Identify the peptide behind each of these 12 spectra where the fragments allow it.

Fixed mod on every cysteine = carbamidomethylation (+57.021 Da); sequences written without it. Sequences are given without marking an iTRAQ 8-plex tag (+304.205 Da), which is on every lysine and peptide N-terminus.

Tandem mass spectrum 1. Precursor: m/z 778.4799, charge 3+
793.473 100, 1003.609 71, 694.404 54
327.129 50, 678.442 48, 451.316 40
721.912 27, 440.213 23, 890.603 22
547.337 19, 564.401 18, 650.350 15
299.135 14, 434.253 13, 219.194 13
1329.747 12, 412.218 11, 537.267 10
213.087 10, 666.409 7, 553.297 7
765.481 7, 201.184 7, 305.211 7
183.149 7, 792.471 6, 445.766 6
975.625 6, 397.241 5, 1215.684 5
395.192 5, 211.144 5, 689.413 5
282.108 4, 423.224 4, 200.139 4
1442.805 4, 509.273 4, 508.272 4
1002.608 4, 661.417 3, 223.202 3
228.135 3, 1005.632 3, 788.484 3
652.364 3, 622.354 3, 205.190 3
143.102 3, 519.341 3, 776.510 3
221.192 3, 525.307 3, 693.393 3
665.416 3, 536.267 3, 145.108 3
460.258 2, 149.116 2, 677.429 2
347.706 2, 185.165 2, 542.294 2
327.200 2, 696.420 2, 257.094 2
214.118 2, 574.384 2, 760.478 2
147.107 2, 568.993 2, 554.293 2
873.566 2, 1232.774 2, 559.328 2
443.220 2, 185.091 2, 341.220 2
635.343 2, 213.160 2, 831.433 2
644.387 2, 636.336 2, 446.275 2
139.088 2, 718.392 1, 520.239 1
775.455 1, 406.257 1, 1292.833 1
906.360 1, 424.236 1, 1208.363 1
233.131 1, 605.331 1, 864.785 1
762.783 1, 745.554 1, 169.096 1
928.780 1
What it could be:
* ELFVPLPDNLLVNLK via the M+1 peak (almost certain, 99%)
Mods: only the fixed ones | Monoisotopic mass: 2331.4027 Da | Source protein: Uncharacterized protein (PTTT1_LOCUS7803, A0A8J9S126)
Matched peaks: 793.473 b4; 1003.609 b6; 694.404 b3; 327.129 internal-PDN; 678.442 y3; 451.316 y1; 440.213 internal-LPDN; 890.603 y5; 547.337 b2; 564.401 y2; 650.350 internal-PLPDNL; 434.253 b1; 537.267 internal-PLPDN; 213.087 internal-PD; 666.409 a3; 553.297 internal-PDNLL; 765.481 a4; 305.211 whole tag; 183.149 internal-PL-CO; 1215.684 b8; 211.144 internal-PL; 423.224 internal-PLPD; 200.139 internal-NL-CO; 1442.805 b10; 661.417 y3-NH3; 228.135 internal-NL; 652.364 internal-PDNLLV; 519.341 a2; 185.165 internal-LV-CO; 327.200 internal-LVN; 214.118 internal-VN; 760.478 y4-NH3; 873.566 y5-NH3; 185.091 internal-PD-CO; 213.160 internal-LV; 775.455 b4-H2O; 406.257 a1

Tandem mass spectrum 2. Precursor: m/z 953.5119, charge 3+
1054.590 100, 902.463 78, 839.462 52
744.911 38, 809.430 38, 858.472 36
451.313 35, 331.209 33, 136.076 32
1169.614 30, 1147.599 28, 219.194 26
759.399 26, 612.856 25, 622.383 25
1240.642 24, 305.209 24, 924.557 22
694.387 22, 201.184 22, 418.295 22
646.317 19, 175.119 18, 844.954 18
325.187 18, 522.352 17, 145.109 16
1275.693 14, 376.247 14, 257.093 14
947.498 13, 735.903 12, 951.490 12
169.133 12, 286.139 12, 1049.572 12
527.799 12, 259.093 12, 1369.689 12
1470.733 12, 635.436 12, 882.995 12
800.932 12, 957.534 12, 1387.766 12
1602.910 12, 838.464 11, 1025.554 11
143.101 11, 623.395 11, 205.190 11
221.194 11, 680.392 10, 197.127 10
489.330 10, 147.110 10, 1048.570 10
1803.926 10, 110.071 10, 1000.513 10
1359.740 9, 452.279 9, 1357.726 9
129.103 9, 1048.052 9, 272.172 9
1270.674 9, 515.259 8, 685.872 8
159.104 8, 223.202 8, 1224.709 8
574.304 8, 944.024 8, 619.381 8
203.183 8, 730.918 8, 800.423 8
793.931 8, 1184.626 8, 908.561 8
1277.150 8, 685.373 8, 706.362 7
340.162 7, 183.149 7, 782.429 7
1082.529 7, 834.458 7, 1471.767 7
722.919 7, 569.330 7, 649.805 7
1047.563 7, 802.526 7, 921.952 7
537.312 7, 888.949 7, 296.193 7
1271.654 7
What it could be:
* LRVPFYGSYTEADPVVIAEDGVR via the M+1 peak (almost certain, 99%)
Mods: only the fixed ones | Monoisotopic mass: 2856.4965 Da | Source protein: signal-recognition-particle GTPase (PHATR_13417, B5Y444)
Matched peaks: 1054.590 y10; 902.463 b13²⁺; 744.911 b10²⁺; 809.430 b11²⁺; 858.472 y8; 331.209 y3; 136.076 Y immonium; 1169.614 y11; 759.399 y7; 612.856 b8²⁺; 1240.642 y12; 694.387 b9²⁺; 418.295 b1; 646.317 y6; 175.119 y1; 844.954 b12²⁺; 947.498 parent-NH3³⁺; 735.903 b10-H2O²⁺; 169.133 internal-VP-CO; 527.799 y10²⁺; 1369.689 y13; 1470.733 y14; 800.932 b11-H2O²⁺ 13C; 957.534 y9; 1387.766 b9; 197.127 internal-VP; 1803.926 b13; 1000.513 b15²⁺; 685.872 b9-NH3²⁺; 1224.709 b8; 800.423 b11-H2O²⁺; 685.373 b9-H2O²⁺; 1471.767 b10-NH3; 569.330 b7²⁺

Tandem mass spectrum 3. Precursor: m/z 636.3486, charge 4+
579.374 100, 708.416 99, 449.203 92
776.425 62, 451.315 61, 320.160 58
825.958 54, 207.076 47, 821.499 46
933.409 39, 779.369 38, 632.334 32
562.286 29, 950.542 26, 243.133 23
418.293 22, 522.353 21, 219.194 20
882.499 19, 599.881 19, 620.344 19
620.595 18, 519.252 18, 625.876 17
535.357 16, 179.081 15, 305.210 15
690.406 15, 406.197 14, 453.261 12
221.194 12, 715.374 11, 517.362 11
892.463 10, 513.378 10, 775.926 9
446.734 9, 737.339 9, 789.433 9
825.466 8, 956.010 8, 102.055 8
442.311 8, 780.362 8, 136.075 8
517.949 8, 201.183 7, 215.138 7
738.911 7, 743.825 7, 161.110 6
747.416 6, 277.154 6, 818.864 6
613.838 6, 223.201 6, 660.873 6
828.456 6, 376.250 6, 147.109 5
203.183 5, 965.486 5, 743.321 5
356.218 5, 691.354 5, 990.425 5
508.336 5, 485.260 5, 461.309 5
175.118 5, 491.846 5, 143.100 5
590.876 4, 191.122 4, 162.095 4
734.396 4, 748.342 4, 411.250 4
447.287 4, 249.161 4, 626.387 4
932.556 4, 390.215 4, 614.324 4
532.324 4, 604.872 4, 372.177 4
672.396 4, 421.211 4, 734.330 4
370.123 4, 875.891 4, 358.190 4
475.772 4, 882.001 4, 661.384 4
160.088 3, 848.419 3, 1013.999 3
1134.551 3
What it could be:
* IVN[Deamidated]DAKEGDVIM[Oxidation]LENTR (almost certain, 98%)
Mods: deamidation on N3 and oxidation on M12 | Monoisotopic mass: 2541.3570 Da | Source protein: Phosphoglycerate kinase (PGK1, Q9M7P7)
Matched peaks: 776.425 b9²⁺; 825.958 b10²⁺; 779.369 y6; 632.334 y5; 418.293 b1; 882.499 b11²⁺; 620.344 parent-CH4SO⁴⁺; 620.595 parent-CH4SO⁴⁺ 13C; 519.252 y4; 625.876 b6²⁺; 305.210 whole tag; 690.406 b7²⁺; 715.374 y6-CH4SO; 517.362 b2; 892.463 y7; 446.734 y7²⁺; 956.010 b12²⁺; 102.055 E immonium; 747.416 b4; 828.456 y7-CH4SO; 175.118 y1; 734.396 internal-N[Deamidated]DAK; 390.215 y3; 614.324 y5-H2O

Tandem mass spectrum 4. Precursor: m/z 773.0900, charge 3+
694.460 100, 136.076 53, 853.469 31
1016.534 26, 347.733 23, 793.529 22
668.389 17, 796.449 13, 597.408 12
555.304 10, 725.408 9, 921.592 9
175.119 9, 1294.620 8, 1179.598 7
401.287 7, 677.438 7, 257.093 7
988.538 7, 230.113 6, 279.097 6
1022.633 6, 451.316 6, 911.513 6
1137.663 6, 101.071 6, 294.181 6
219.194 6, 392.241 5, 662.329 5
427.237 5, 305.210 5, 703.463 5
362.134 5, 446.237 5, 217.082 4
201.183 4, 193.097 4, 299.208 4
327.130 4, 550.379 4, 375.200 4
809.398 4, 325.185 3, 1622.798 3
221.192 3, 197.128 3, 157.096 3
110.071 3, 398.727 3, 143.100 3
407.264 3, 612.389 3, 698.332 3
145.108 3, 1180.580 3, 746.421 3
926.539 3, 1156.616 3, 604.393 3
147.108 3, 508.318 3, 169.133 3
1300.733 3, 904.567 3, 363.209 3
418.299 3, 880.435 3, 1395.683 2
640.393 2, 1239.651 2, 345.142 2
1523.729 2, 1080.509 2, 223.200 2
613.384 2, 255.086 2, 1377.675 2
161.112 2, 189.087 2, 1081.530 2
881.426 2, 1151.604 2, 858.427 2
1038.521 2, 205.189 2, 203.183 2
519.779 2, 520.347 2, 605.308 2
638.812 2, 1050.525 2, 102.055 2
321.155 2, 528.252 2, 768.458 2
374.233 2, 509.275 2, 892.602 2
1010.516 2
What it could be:
* SYIGAGYYDTQVPPVILR via the M+1 peak (almost certain, 99%)
Mods: only the fixed ones | Monoisotopic mass: 2315.2468 Da | Source protein: Glycine cleavage system P protein (GDCP, B7G5Z8)
Matched peaks: 694.460 y6; 136.076 Y immonium; 853.469 b6; 1016.534 b7; 347.733 y6²⁺; 793.529 y7; 668.389 b3; 796.449 b5; 597.408 y5; 555.304 b2; 725.408 b4; 921.592 y8; 175.119 y1; 1294.620 b9; 1179.598 b8; 401.287 y3; 677.438 y6-NH3; 988.538 a7; 230.113 internal-TQ; 279.097 internal-YD; 1022.633 y9; 1137.663 y10; 101.071 Q immonium; 294.181 internal-VPP; 392.241 b1; 305.210 whole tag; 217.082 internal-DT; 299.208 y5²⁺; 327.130 internal-DTQ-H2O; 325.185 internal-QVP; 1622.798 b12; 197.128 internal-VP; 407.264 internal-PPVI; 169.133 internal-VP-CO; 1300.733 y11; 904.567 y8-NH3; 1395.683 b10; 640.393 a3; 345.142 internal-DTQ; 1523.729 b11; 1377.675 b10-H2O; 189.087 internal-DT-CO; 1151.604 a8; 520.347 internal-PPVIL; 768.458 a5

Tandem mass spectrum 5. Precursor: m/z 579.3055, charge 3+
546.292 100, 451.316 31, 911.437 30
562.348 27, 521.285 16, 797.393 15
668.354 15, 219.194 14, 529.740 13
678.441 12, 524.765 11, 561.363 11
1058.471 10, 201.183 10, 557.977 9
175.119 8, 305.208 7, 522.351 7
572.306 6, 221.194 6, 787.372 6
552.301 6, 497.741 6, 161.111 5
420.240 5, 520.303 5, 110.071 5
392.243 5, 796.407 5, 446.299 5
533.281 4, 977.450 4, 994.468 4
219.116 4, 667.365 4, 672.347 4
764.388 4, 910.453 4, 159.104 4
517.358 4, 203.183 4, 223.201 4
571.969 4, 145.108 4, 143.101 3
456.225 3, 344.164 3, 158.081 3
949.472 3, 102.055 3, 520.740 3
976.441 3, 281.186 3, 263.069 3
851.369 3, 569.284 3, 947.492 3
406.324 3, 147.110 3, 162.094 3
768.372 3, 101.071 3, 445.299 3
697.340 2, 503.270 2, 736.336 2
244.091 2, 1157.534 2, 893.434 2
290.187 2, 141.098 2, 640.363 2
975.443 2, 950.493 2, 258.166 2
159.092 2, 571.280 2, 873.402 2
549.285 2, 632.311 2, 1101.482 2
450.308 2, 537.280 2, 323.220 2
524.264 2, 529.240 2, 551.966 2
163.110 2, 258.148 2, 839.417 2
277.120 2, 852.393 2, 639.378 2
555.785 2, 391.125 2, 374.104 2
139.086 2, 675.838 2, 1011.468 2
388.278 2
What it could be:
* SQ[Deamidated]FENM[Oxidation]VQK (highly likely, 95%)
Mods: deamidation on Q2 and oxidation on M6 | Monoisotopic mass: 1734.9072 Da | Source protein: Heat shock protein 70 (PTTT1_LOCUS3339, A0A8J9X113)
Matched peaks: 451.316 y1; 911.437 b5; 562.348 y2-NH3; 521.285 b2; 797.393 b4; 668.354 b3; 678.441 y3; 561.363 y2-H2O; 1058.471 b6; 557.977 parent-CH4SO³⁺; 392.243 b1; 994.468 b6-CH4SO; 102.055 E immonium; 101.071 Q immonium; 503.270 b2-H2O; 1157.534 b7; 893.434 b5-H2O; 290.187 y2²⁺; 640.363 a3; 391.125 internal-ENM[Oxidation]

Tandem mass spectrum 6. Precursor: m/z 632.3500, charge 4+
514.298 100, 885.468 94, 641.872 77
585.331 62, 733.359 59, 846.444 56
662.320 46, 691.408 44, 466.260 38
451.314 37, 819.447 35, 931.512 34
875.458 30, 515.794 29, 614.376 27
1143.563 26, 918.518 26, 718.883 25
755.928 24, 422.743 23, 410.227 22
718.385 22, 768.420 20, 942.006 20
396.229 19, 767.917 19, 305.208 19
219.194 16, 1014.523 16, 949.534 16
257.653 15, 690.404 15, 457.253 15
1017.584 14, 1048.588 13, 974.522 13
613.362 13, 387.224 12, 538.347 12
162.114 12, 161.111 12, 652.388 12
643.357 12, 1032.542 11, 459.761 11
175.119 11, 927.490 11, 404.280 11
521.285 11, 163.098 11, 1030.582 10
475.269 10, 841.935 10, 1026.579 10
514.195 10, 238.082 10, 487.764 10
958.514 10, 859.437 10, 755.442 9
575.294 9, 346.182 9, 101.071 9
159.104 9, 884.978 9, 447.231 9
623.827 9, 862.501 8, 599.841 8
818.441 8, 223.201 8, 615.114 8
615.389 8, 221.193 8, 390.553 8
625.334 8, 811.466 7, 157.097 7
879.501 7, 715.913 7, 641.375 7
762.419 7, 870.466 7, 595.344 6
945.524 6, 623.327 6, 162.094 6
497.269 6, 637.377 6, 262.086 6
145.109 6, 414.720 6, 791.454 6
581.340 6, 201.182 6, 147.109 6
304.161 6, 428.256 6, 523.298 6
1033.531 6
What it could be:
* SESEKLVESGDIQPIER via the M+2 peak (almost certain, 99%)
Mods: only the fixed ones | Monoisotopic mass: 2523.3642 Da | Source protein: Phytanoyl-CoA dioxygenase (PTTT1_LOCUS22693, A0A8J9S531)
Matched peaks: 514.298 y4; 885.468 b11²⁺; 641.872 b6²⁺; 585.331 b5²⁺; 691.408 b7²⁺; 819.447 b10-NH3²⁺; 1143.563 y10; 755.928 b8²⁺; 942.006 b12²⁺; 1014.523 y9; 257.653 y4²⁺; 175.119 y1; 927.490 y8; 521.285 b2; 755.442 y6; 101.071 Q immonium; 625.334 y5-NH3; 870.466 y7; 497.269 y4-NH3; 304.161 y2

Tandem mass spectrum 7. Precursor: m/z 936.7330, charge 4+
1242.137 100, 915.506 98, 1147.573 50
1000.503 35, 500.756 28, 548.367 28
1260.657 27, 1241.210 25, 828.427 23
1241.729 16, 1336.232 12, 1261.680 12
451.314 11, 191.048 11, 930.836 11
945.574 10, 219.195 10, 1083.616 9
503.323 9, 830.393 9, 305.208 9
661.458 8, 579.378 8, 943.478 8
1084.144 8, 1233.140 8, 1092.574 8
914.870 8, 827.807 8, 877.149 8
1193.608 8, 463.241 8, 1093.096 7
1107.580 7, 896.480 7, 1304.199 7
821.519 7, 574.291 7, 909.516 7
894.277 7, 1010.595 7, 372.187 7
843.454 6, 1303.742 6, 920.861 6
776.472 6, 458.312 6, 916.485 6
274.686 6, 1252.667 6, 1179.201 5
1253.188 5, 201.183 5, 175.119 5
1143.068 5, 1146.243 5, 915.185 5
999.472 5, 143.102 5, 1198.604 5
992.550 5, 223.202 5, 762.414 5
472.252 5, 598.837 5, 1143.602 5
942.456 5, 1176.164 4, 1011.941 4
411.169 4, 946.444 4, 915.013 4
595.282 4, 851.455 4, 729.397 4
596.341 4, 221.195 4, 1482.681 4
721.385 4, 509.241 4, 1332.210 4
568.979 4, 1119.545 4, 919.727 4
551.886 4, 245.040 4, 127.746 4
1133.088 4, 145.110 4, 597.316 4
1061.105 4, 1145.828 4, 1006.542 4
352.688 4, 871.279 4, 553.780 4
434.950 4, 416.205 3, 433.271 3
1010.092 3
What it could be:
* GAYM[Oxidation]SLGFIPTADDLANYASRFDGLDLPK via the M+1 peak (almost certain, 99%)
Mods: oxidation on M4 | Monoisotopic mass: 3741.9174 Da | Source protein: Uncharacterized protein (PTTT1_LOCUS47645, A0A8J9SGK8)
Matched peaks: 1242.137 y20²⁺; 1147.573 b8; 1000.503 b7; 548.367 y2; 1260.657 b9; 828.427 y20³⁺; 451.314 y1; 830.393 b5; 661.458 y3; 943.478 b6; 1233.140 y20-H2O²⁺; 1193.608 y19²⁺; 1107.580 y17²⁺; 843.454 y12²⁺; 776.472 y4; 274.686 y2²⁺; 1143.068 y18²⁺; 992.550 y15²⁺; 596.341 b3; 433.271 b2

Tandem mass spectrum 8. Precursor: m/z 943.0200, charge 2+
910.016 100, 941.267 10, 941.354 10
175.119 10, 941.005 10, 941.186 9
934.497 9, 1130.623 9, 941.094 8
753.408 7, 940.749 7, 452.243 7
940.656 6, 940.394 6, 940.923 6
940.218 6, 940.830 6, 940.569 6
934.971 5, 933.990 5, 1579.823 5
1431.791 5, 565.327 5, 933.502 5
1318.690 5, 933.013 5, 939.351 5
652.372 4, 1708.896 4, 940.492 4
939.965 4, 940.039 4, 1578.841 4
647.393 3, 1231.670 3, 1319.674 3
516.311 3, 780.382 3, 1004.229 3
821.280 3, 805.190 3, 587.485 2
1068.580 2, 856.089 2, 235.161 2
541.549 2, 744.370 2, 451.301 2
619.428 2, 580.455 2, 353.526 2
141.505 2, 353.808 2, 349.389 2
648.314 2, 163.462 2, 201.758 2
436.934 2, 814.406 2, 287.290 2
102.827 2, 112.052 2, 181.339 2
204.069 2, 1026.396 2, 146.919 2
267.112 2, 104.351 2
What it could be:
* M[Oxidation]LSTPGFLAELIDR via the M+2 peak (more likely than not, 70%)
Matched peaks: 910.016 parent-CH4SO²⁺; 175.119 y1; 1130.623 y10; 753.408 b4; 452.243 b1; 1431.791 y13; 565.327 b2; 933.502 parent-NH3²⁺; 1318.690 y12; 933.013 parent-H2O²⁺; 652.372 b3; 1708.896 b13; 1231.670 y11; 516.311 y4

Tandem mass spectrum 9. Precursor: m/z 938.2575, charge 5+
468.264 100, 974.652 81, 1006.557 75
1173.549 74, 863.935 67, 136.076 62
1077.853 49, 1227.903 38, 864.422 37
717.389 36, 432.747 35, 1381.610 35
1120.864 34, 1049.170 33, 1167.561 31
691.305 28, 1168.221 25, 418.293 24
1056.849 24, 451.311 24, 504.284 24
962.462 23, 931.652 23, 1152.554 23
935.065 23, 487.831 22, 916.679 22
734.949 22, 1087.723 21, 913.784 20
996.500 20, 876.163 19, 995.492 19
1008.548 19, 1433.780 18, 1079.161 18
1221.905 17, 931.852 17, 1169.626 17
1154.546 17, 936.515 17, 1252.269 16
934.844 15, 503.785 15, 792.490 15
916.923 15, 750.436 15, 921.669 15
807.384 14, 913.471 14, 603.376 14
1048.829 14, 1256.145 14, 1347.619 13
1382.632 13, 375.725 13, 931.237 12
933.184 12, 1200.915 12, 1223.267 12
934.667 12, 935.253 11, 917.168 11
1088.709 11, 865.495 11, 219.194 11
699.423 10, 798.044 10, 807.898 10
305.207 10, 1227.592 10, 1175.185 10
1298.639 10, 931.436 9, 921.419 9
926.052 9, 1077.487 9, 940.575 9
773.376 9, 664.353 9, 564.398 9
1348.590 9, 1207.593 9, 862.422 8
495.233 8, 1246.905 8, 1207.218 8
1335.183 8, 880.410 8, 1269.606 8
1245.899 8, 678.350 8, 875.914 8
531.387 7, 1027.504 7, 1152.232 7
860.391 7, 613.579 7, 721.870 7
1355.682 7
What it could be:
* INAFNAAYGTESCVM[Oxidation]SFIVNRPSNEPGFYLERQELEGR via the M+1 peak (less likely, 25%)
* INAFNAAYGTESCVMSFIVNRPSNEP[Oxidation]GFYLERQELEGR via the M+1 peak (less likely, 15%)
* INAFNAAYGTESCVM[Oxidation]SFIVN[Deamidated]RPSNEPGFYLERQELEGR (less likely, 10%)
Matched peaks, assuming the first: 1006.557 b7; 136.076 Y immonium; 418.293 b1; 962.462 y16²⁺; 1169.626 b8; 750.436 b4; 603.376 b3; 934.667 parent-NH3⁵⁺; 1227.592 y31³⁺

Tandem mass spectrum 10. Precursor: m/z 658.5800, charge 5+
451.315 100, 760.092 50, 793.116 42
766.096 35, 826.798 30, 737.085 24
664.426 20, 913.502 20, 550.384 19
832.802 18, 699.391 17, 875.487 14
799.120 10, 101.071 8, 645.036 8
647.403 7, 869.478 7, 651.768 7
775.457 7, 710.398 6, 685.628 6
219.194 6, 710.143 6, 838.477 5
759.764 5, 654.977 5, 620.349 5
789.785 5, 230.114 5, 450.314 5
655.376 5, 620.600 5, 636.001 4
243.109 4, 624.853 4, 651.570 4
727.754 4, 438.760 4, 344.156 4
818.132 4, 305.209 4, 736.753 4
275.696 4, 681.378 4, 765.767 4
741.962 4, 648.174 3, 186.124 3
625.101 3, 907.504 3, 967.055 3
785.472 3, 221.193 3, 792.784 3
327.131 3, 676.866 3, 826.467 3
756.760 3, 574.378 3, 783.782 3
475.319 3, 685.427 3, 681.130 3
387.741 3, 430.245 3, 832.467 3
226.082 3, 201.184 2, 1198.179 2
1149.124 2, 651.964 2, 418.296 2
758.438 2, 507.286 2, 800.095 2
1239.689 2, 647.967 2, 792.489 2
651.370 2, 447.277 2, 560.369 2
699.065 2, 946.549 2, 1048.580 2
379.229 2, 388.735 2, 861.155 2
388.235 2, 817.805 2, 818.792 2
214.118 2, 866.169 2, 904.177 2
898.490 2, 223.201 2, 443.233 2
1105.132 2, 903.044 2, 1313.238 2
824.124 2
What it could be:
* LGVTFDKISPHEYLSVTQNVK via the M+1 peak (almost certain, 99%)
Mods: only the fixed ones | Monoisotopic mass: 3286.8693 Da | Source protein: Uncharacterized protein (PTTT1_LOCUS32895, A0A8J9X8U2)
Matched peaks: 451.315 y1; 766.096 b15³⁺; 737.085 b14³⁺; 664.426 y3; 913.502 b19³⁺; 550.384 y2; 832.802 b17³⁺; 699.391 b13³⁺; 875.487 b18³⁺; 799.120 b16³⁺; 101.071 Q immonium; 645.036 b12³⁺; 647.403 y3-NH3; 775.457 y4-NH3; 654.977 parent-NH3⁵⁺; 230.114 internal-TQ; 243.109 internal-QN; 438.760 y5-NH3²⁺; 344.156 internal-TQN; 275.696 y2²⁺; 741.962 b8²⁺; 186.124 internal-NV-CO; 967.055 b12²⁺; 785.472 b9²⁺; 574.378 b3; 475.319 b2; 685.427 b7²⁺; 1198.179 b16²⁺; 418.296 b1; 1239.689 b17-H2O²⁺; 792.489 y4; 447.277 y5²⁺; 1048.580 b13²⁺; 388.735 y4-NH3²⁺ 13C; 388.235 y4-NH3²⁺; 214.118 internal-NV; 1105.132 b14²⁺

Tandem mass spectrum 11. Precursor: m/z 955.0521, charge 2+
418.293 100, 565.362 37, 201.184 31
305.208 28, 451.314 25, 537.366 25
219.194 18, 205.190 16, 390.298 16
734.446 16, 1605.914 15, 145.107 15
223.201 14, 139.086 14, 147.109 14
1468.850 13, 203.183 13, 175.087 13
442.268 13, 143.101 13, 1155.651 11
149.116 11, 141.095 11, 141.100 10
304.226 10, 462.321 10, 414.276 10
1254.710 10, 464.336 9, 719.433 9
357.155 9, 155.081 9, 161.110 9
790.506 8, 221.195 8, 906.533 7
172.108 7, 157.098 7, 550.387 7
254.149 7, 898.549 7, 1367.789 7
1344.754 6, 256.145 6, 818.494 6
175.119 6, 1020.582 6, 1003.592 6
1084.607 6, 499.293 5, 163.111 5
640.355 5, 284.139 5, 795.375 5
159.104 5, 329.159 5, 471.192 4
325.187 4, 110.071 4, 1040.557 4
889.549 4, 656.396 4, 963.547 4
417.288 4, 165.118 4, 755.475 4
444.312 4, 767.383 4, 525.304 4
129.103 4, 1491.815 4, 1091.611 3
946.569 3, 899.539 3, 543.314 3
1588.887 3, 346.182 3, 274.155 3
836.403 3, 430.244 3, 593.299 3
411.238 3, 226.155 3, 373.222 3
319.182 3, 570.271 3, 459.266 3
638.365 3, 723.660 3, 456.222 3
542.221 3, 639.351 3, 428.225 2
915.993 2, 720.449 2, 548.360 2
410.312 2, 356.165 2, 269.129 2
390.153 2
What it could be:
* LFPGVAGGP[Oxidation]GWVK (more likely than not, 65%)
* LFPGVAGGPGW[Oxidation]VK (less likely, 10%)
The fragments leave the site open.
Matched peaks, assuming the first: 418.293 b1; 565.362 b2; 451.314 y1; 537.366 a2; 390.298 a1; 1155.651 b10-H2O; 719.433 b4; 357.155 internal-P[Oxidation]GW; 790.506 a5; 906.533 y5; 550.387 y2; 254.149 internal-PGV; 1344.754 y11; 818.494 b5; 1020.582 y7; 1003.592 b8; 325.187 internal-PGVA; 889.549 b6; 963.547 y6; 1491.815 y12; 1091.611 y8; 946.569 b7; 456.222 internal-P[Oxidation]GWV

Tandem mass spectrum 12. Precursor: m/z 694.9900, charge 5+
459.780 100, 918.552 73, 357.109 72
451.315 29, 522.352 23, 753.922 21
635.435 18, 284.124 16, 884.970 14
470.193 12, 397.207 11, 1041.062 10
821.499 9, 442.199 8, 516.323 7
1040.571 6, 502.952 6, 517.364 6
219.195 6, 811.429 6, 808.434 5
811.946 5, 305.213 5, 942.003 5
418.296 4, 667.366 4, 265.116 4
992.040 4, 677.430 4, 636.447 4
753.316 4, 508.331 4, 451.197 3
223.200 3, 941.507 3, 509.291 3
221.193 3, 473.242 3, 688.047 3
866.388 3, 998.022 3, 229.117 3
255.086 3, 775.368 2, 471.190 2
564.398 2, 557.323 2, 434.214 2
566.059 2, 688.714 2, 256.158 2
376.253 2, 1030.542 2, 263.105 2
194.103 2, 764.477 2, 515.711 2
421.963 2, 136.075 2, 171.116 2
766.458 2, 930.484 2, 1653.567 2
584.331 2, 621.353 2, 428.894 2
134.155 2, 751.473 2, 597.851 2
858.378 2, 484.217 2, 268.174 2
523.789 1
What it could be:
* LVLDGNTILM[Oxidation]PTIFDPSELRTDVTGK via the M+1 peak (highly likely, 85%)
Mods: oxidation on M10 | Monoisotopic mass: 3468.8999 Da | Source protein: Acetyl-coa carboxylase (ACC1, B7G7S4)
Matched peaks: 451.315 y1; 753.922 y11²⁺; 884.970 y13²⁺; 1040.571 y16²⁺; 502.952 y11³⁺; 517.364 b2; 811.429 y12²⁺; 305.213 whole tag; 942.003 y14²⁺ 13C; 418.296 b1; 992.040 y15²⁺; 508.331 y2; 941.507 y14²⁺

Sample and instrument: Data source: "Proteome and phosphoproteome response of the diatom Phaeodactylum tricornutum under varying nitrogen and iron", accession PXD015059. The analysed material came from Phaeodactylum tricornutum. Enzymatic digestion was performed using trypsin. For these measurements the instrument was LTQ Orbitrap Velos.